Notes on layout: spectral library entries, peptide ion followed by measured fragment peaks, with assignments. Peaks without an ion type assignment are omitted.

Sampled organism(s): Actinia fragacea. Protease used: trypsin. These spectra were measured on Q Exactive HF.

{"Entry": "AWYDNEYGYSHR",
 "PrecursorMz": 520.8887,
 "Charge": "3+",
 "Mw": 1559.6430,
 "msms": [[102.055, 13, "immonium E"], [110.071, 12, "immonium H"], [136.075, 100, "immonium Y"], [159.091, 20, "immonium W"], [175.119, 39, "y1"], [202.081, 8, "internal DN-CO"], [216.098, 6, "internal NE-CO"], [230.077, 10, "internal DN"], [230.128, 49, "a2"], [233.091, 5, "internal YS-H2O"], [244.092, 10, "internal NE"], [251.102, 9, "internal YS"], [258.123, 33, "b2"], [279.097, 14, "internal YD"], [312.177, 13, "y2"], [359.118, 7, "internal DNE"], [393.139, 7, "internal YDN"], [399.209, 23, "y3"], [562.273, 13, "y4"], [619.293, 72, "y5"], [652.268, 8, "y10^2"], [782.356, 49, "y6"], [911.399, 12, "y7"], [1025.442, 13, "y8"], [1140.466, 11, "y9"]]}
Conf.: 99%

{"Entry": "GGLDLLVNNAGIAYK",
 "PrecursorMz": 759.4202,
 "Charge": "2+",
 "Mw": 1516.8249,
 "msms": [[129.102, 29, "y1-H2O"], [130.086, 23, "y1-NH3"], [136.075, 49, "immonium Y"], [147.112, 30, "y1"], [200.138, 17, "a3"], [228.133, 82, "b3"], [286.137, 20, "internal GLD"], [310.174, 19, "y2"], [342.201, 20, "internal LDL"], [343.159, 95, "b4"], [381.211, 36, "y3"], [428.247, 58, "a5"], [438.231, 23, "b5-H2O"], [456.242, 65, "b5"], [551.314, 50, "y5"], [622.352, 29, "y6"], [736.390, 15, "y7"], [850.436, 95, "y8"], [949.502, 100, "y9"], [1062.591, 65, "y10"]]}
Conf.: 99%